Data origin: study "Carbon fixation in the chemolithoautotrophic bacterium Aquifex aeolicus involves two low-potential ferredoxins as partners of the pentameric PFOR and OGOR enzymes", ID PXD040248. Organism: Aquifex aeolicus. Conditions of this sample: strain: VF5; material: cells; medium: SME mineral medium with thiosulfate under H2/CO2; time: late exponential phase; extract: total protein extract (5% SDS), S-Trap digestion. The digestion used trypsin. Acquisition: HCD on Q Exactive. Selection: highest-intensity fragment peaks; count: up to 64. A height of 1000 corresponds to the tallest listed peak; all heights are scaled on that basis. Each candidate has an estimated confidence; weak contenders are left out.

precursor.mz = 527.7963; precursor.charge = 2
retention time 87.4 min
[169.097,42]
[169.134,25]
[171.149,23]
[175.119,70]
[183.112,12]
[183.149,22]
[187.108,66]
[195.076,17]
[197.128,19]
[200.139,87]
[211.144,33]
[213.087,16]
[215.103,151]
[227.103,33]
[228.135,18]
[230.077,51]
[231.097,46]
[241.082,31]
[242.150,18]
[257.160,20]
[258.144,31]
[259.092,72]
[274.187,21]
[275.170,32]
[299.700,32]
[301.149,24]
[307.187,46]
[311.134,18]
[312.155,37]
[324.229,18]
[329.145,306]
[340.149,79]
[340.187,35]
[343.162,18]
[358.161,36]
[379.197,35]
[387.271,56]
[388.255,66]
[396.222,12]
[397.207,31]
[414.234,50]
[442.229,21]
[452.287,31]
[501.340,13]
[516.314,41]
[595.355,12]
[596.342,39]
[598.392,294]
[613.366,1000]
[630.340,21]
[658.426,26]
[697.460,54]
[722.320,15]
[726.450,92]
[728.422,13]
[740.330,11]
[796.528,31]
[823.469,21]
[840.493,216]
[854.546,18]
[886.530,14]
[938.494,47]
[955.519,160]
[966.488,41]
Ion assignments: 613.366 is y5; 329.145 is b3; 840.493 is y7; 955.519 is y8; 215.103 is b2; 726.450 is y6; 200.139 is internal-NL-28; 175.119 is y1; 187.108 is a2; 387.271 is y3; 230.077 is internal-DN; 414.234 is a4; 938.494 is y8-17; 307.187 is y5^2+; 516.314 is y4; 596.342 is y5-17; 340.187 is internal-LPE; 211.144 is internal-LP; 227.103 is internal-PE; 301.149 is a3; 183.149 is internal-LP-28; 442.229 is b4; 274.187 is y2; 823.469 is y7-17; 257.160 is y2-17; 311.134 is b3-18; 343.162 is internal-DNL; 228.135 is internal-NL; 595.355 is y5-18
Best match: VDNLPEIVR (firm, 99%)
Modified residues: none; Chemical formula: C46H79N13O15; Calculated monoisotopic mass: 1053.5819 Da; Cleavages seen: 8 of 8; Precursor neutral mass: 1053.578 Da; Cleavage: one end was not made by the enzyme; Residues the ladder does not order: none